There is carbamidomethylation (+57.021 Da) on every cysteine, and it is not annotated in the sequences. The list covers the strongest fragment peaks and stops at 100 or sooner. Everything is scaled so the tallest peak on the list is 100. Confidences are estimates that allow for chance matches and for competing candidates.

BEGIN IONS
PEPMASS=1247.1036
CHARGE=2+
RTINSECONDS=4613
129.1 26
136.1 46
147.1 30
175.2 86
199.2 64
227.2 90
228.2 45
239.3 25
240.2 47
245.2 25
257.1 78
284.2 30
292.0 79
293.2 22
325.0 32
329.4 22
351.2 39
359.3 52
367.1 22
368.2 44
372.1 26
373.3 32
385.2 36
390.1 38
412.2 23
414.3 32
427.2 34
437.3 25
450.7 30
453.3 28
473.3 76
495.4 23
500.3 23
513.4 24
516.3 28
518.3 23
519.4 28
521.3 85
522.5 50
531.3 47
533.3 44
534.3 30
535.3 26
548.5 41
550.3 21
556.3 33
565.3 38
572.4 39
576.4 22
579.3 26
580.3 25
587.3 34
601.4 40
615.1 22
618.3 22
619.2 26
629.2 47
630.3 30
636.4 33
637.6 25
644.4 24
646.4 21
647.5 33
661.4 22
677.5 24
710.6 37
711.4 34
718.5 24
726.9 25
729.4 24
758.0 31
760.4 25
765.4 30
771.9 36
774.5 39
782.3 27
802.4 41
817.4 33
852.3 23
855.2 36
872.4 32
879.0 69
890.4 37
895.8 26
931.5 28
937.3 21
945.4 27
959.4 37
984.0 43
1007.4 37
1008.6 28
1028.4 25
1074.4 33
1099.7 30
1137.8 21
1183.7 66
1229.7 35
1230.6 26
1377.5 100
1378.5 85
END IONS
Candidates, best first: {"ILYQQQQTLPSADELEDMTNR": "99%"}
Calculated mass: 2492.1853 Da; Error: +2.9 ppm; Share of listed intensity explained: 25%; Cleavages seen: 10 of 20; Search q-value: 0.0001
Fragment ions: 136.1 imm(Y) | 175.2 y1 | 199.2 a2 | 227.2 b2 | 372.1 b3-H2O or y3-H2O | 390.1 y3 or b3 | 500.3 b4-H2O | 518.3 b4 | 521.3 y4 | 618.3 a5 or y5-H2O | 619.2 y5-NH3 | 636.4 y5 | 646.4 b5 | 765.4 y6 | 774.5 b6 | 1007.4 y8 | 1008.6 y8 isotope | 1377.5 y12 | 1378.5 y12 isotope

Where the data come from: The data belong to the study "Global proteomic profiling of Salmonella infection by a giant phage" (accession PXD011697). Sample origin: Salmonella phage SPN3US. The sample: material: cells; medium: M9CA medium with glucose. Protease for the digest: trypsin. The mass spectrometer was Orbitrap Fusion Lumos. MS2 resolution: low (0.5 m/z tolerance).